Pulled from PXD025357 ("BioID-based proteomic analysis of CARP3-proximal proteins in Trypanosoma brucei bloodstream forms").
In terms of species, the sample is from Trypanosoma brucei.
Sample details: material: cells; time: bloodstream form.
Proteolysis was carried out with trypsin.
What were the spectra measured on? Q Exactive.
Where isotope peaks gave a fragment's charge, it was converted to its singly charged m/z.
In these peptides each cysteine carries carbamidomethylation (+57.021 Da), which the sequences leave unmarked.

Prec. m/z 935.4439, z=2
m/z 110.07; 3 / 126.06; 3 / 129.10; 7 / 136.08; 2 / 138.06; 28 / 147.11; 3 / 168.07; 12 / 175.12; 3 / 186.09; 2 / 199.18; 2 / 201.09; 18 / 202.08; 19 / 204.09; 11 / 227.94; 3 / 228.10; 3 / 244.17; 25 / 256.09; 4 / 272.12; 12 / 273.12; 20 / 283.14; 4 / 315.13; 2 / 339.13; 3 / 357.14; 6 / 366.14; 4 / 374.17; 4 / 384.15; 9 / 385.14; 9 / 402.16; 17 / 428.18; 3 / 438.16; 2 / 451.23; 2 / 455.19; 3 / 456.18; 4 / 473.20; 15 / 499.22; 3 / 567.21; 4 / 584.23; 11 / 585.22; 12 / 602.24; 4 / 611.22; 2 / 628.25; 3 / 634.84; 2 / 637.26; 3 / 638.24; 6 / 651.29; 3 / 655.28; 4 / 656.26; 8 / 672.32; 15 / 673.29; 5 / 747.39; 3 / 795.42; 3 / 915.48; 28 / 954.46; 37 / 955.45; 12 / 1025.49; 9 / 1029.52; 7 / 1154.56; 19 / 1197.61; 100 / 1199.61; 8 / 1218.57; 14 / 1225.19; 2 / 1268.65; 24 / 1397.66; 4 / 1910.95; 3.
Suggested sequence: SNAEAEAPANPASSLTDPK (confidence 99%)
Calculated monoisotopic mass: 1868.8752 Da | Bond coverage: 11 of 18 | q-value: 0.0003 | Protein: Intraflagellar transport protein 140 (Tb10.61.2260, Q388F5) | Protein positions: 1092-1110 | Observed mass: 1868.873 Da | Residues whose order the peaks leave open: S1-N2, P8-A9, P11-A12, S13-D17
Interpreted peaks:
ion	m/z
y12+	1197.61
y9+	915.48
y2+	244.17
y13+	1268.65
b3+	273.12
b2+	202.08
internal-AE	201.09
b4+	402.16
b5+	473.20
b6-NH3+	585.22
internal-AEA	272.12
b6-H2O+	584.23
b4-NH3+	385.14
b4-H2O+	384.15
b7-NH3+	656.26
y1-H2O+	129.10
y10+	1029.52
b7-H2O+	655.28
b3-NH3+	256.09
b5-NH3+	456.18
a4+	374.17
b6+	602.24
internal-PAN	283.14
y1+	147.11
b5-H2O+	455.19
y7+	747.39
internal-PANPA	451.23
internal-NAE	315.13
internal-NA	186.09
y13++	634.84